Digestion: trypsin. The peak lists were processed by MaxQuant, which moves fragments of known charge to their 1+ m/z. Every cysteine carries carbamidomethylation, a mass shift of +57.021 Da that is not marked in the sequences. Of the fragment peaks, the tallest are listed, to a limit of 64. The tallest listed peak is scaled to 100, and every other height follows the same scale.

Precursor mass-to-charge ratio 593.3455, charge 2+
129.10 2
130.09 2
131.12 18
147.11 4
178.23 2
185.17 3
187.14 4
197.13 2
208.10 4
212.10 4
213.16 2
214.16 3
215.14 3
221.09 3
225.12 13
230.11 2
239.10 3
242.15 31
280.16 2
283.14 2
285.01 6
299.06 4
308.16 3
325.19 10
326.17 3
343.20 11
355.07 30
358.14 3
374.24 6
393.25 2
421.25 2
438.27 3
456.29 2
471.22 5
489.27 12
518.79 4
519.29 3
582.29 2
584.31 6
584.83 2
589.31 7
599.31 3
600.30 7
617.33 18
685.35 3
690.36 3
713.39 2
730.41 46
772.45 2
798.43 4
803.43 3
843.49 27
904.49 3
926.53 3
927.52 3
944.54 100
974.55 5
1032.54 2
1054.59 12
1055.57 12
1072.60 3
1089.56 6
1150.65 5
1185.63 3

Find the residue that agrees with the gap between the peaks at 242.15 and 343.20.
The two peaks differ by 101.05; this matches threonine (T), residue mass 101.05.

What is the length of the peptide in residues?
The peptide has 10 residues.

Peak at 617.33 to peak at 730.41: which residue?
The separation is 113.08, consistent with leucine or isoleucine (L/I) at residue mass 113.08.

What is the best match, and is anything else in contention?
LQTILQDNIK, 0.99

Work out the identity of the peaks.
129.10 y1-H2O
130.09 y1-NH3
147.11 y1
187.14 internal TI-CO
197.13 internal TI-H2O
212.10 internal QT-H2O
214.16 a2
215.14 internal TI
225.12 b2-NH3
230.11 internal QT
242.15 b2
325.19 b3-H2O
326.17 b3-NH3
343.20 b3
358.14 internal QDN
374.24 y3
438.27 b4-H2O
456.29 b4
471.22 internal LQDN
489.27 y4
584.83 precursor-NH3++
599.31 y5-H2O
600.30 y5-NH3
617.33 y5
713.39 y6-NH3
730.41 y6
843.49 y7
926.53 y8-H2O
927.52 y8-NH3
944.54 y8
1054.59 y9-H2O
1055.57 y9-NH3
1072.60 y9

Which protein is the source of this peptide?
Dolichyl-diphosphooligosaccharide--protein glycosyltransferase subunit 2 (LOC113496346, A0A7E5VSK8, Trichoplusia ni), residues 29 to 38.

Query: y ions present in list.
y1, y3, y4, y5, y6, y7, y8 and y9.

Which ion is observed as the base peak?
Peak at m/z 944.54, assigned y8: the last 8 residues (TILQDNIK), charge 1+.

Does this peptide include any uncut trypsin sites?
No missed sites.